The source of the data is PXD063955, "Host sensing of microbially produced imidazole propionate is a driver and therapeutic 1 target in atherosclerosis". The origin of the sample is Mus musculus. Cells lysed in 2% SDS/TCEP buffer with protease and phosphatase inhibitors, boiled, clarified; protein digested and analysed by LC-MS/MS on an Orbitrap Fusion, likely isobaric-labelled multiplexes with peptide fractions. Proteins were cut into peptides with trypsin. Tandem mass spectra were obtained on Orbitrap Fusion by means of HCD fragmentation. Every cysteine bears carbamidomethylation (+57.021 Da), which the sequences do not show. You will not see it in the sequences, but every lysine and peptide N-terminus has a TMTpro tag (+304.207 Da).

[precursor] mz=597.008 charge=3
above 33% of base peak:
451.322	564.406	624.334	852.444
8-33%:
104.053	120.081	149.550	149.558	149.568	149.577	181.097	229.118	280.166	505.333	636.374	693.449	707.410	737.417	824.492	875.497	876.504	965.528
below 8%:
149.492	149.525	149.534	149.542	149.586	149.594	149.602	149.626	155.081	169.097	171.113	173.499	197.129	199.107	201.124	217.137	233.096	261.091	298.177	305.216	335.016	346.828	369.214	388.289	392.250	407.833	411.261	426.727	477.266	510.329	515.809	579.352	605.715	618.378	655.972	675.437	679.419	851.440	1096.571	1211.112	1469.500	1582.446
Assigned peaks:
104.053 immonium M
120.081 immonium F
201.124 internal-ID-CO
229.118 internal-ID
233.096 internal-ME-CO
261.091 internal-ME
305.216 tag ion
392.250 a1
451.322 y1
477.266 b2
564.406 y2
624.334 b3
675.437 y3-H2O
693.449 y3
737.417 b4
824.492 y4
852.444 b5
965.528 b6
1096.571 b7
Best hit: DGFIDLMELK
Probability correct: 99%
PTMs: only the fixed ones | Intensity explained: 56% | Cleavages seen: 8 of 9 | Observed mass: 1788.002 Da